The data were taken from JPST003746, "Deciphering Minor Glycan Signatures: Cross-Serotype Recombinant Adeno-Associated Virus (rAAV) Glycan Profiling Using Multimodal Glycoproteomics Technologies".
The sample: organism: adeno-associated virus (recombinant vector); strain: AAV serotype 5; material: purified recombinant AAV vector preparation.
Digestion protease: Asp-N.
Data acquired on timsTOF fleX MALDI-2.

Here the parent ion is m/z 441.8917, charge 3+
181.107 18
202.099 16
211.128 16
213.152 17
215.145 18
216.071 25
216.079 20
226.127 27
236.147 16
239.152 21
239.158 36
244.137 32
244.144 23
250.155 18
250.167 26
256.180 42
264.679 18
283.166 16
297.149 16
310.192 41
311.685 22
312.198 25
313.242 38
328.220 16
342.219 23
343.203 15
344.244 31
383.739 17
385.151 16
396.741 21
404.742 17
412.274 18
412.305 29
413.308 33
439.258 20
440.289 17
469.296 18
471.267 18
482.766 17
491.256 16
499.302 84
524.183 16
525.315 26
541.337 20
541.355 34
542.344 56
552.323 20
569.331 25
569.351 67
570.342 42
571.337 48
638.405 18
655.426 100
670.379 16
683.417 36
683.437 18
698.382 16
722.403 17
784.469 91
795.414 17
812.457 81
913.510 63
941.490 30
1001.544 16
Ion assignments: 343.20 (b3+), 499.30 (b4+), 250.16 (b4++), 570.34 (b5+), 683.42 (b6+), 342.22 (b6++), 812.46 (b7+), 941.49 (b8+), 471.27 (b8++), 552.32 (b5-H2O+), 542.34 (a5+), 655.43 (a6+), 784.47 (a7+)
Leading candidate: DKVRALEESNY
Conf.: probable, 95%
Calculated monoisotopic mass: 1322.6466 Da
Error: +5.0 ppm
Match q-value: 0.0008
Precursor neutral mass: 1322.653 Da
Termini: one end was not made by the enzyme
Order not shown by the fragments: D1-V3, S9-Y11